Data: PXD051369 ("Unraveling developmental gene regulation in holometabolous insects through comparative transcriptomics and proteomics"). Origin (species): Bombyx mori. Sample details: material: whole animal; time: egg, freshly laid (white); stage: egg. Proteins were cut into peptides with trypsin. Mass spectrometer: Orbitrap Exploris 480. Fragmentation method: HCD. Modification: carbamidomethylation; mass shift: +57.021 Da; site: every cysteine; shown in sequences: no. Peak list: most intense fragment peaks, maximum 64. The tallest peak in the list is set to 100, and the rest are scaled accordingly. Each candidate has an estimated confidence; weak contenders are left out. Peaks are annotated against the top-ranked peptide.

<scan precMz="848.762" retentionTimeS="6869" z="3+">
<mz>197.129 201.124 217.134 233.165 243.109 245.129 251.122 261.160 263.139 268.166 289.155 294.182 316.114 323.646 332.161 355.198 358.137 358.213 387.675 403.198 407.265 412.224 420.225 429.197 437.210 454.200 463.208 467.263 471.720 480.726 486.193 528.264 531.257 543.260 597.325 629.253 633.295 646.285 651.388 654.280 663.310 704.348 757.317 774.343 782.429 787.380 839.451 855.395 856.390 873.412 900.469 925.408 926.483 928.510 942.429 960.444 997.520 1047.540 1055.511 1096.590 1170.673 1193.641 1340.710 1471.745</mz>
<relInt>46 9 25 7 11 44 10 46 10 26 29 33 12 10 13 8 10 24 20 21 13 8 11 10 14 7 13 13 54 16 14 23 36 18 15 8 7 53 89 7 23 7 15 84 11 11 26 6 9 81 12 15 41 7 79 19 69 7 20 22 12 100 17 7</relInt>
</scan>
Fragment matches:
  197.13 internal-PV
  201.12 internal-SI
  217.13 internal-FP-CO
  243.11 internal-NQ
  245.13 internal-FP
  261.16 a2
  268.17 internal-PVA
  289.16 b2
  294.18 y2
  355.20 internal-PVAS
  358.14 internal-NQD
  358.21 internal-PFI
  403.20 b3
  407.27 y3
  420.23 y7++
  486.19 internal-NQDQ
  531.26 b4
  543.26 internal-PVASGM
  597.33 y11++
  629.25 b5-NH3
  646.29 b5
  651.39 y5
  757.32 b6-NH3
  774.34 b6
  782.43 y6
  839.45 y7
  855.40 b7-H2O
  856.39 b7-NH3
  873.41 b7
  926.48 y8
  942.43 b8-H2O
  960.44 b8
  997.52 y9
  1055.51 b9-H2O
  1096.59 y10
  1193.64 y11
  1340.71 y12
  1471.75 y13
Top candidate: [Delta:H(2)C(2)]-VYNQDQVSIMFPVASGMPFIFK
Match probability: 85%
Share of listed intensity explained: 77%; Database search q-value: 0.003; Measured neutral mass: 2543.264 Da; Order not shown by the fragments: V1-Y2, P18-F19, F21-K22